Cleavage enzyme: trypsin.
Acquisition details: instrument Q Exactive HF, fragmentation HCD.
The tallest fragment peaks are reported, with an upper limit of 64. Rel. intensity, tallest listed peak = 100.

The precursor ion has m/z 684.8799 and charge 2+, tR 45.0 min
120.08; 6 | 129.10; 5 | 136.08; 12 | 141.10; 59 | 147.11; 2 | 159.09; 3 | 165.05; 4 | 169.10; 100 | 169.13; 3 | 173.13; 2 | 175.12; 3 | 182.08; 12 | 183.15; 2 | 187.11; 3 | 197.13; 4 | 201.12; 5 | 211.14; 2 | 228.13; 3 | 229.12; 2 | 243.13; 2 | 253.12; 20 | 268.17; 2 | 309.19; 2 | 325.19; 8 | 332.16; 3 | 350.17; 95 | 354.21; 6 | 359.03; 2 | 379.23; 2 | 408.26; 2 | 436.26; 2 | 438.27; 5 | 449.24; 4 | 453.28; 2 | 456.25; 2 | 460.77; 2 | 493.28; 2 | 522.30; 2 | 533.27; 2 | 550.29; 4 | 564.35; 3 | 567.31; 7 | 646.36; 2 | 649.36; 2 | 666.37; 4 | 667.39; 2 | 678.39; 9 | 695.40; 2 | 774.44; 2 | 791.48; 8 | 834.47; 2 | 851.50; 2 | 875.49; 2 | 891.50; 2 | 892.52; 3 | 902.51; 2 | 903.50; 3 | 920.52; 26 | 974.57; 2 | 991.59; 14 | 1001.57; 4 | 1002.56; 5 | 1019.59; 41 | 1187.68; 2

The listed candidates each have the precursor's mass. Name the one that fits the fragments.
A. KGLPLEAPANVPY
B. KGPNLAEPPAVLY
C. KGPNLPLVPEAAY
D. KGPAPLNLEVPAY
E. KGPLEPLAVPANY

Option D: KGPAPLNLEVPAY. Matched ions (b and y): 2 for A, 2 for B, 3 for C, 12 for D and 3 for E.

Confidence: very strong, 99%
Peaks accounted for:
  136.08 imm(Y)
  169.10 b2-NH3
  169.13 internal VP-CO
  182.08 y1
  183.15 internal PL-CO
  197.13 internal VP
  201.12 internal EV-CO
  211.14 internal PL
  228.13 internal LN
  229.12 internal EV
  243.13 internal LE
  253.12 y2
  268.17 internal VPA
  325.19 internal PLN
  332.16 y3-H2O
  350.17 y3
  354.21 b4
  379.23 internal PAPL
  438.27 internal PLNL
  449.24 y4
  456.25 internal NLEV
  460.77 b9^2
  493.28 internal PAPLN
  564.35 b6
  567.31 internal PLNLE
  678.39 b7
  791.48 b8
  902.51 b9-H2O
  903.50 b9-NH3
  920.52 b9
  991.59 a10
  1001.57 b10-H2O
  1002.56 b10-NH3
  1019.59 b10
  1187.68 b12